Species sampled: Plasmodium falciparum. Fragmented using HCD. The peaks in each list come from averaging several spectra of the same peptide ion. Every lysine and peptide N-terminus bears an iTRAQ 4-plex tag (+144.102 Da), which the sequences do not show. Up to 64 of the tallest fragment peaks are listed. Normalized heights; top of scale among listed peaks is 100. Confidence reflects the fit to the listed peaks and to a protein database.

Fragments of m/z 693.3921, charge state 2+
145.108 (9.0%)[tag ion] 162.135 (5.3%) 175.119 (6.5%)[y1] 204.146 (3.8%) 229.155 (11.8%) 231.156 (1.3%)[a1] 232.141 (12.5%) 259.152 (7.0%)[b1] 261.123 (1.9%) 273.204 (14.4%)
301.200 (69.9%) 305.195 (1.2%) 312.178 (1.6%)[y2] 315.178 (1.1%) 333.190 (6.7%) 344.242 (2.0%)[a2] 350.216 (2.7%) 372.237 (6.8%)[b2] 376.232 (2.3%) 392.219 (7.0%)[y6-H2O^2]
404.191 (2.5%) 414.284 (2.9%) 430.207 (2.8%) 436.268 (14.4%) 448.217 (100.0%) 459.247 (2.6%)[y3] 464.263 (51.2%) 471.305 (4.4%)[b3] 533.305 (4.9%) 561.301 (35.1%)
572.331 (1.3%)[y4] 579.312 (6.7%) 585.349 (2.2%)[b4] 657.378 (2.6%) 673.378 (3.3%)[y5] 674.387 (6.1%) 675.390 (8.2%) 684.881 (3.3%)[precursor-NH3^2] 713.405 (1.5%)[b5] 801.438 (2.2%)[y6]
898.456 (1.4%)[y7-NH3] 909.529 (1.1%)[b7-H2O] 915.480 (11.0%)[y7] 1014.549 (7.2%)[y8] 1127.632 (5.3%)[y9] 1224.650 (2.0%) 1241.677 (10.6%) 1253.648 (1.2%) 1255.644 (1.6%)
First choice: NLVNQTIFHR 99%
PTMs: only the fixed ones
Molecular formula: C59[13C]3H100N19[15N]O16
Calculated mass: 1384.7697 Da
Intensity explained: 19%
Bond coverage: 9 of 9